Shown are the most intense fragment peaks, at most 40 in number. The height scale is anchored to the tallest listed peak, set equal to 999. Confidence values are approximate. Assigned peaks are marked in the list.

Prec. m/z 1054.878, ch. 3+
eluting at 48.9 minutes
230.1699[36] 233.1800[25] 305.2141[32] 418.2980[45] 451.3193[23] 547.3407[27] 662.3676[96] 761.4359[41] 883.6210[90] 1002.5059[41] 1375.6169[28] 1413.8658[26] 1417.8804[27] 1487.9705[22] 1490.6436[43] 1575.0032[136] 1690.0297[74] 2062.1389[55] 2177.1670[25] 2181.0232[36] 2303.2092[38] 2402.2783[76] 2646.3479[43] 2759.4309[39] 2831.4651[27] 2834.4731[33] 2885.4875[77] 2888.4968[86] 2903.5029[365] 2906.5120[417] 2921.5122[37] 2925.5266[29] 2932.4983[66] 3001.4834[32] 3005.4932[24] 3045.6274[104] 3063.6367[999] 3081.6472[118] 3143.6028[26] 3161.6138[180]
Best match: no reliable match
Measured neutral mass: 3161.612 Da

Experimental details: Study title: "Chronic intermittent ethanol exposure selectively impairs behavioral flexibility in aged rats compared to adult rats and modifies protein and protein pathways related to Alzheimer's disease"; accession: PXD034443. This one is from Rattus norvegicus. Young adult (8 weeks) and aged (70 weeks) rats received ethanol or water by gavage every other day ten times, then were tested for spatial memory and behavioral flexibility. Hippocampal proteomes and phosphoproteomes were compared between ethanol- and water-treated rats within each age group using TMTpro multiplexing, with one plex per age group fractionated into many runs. The proteins had been digested by trypsin. Instrument of acquisition: Q Exactive HF.